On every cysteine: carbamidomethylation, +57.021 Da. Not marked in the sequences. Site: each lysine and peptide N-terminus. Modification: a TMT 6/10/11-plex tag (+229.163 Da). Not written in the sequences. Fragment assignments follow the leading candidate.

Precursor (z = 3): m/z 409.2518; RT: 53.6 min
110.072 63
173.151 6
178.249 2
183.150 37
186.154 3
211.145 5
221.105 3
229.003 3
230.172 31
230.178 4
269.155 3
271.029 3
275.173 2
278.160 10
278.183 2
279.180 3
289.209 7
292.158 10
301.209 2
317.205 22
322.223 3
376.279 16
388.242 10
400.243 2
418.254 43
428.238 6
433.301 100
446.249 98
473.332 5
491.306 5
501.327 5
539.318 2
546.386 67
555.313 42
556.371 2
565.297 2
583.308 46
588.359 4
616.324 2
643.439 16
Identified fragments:
376.28	y1 +K
433.30	y2 +G
546.39	y3 +L
643.44	y4 +P
322.22	y4^2
317.21	b1 +S
446.25	b2 +E
583.31	b3 +H
292.16	b3^2
428.24	b2-H2O
565.30	b3-H2O
289.21	a1
418.25	a2
555.31	a3
183.15	int PL-CO
211.15	int PL
110.07	H immonium
230.17	intact tag
Ranking:
  SEHPLGK	firm, 99%
Modifications: only the fixed ones; Formula: C49[13C]8H94N12[15N]2O15; Backbone bonds with an ion: 6 of 6; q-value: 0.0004; Taxon: Desulfitobacterium hafniense; Order not fixed by the main ion series: none

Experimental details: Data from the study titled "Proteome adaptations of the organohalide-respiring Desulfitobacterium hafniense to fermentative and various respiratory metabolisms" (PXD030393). Sample organism: Desulfitobacterium hafniense DCB-2. The sample: strain: DCB-2; material: cells; extract: OFF-Gel peptide fraction; fraction: 09. For digestion, trypsin was used. Acquisition: HCD on Orbitrap Fusion Lumos.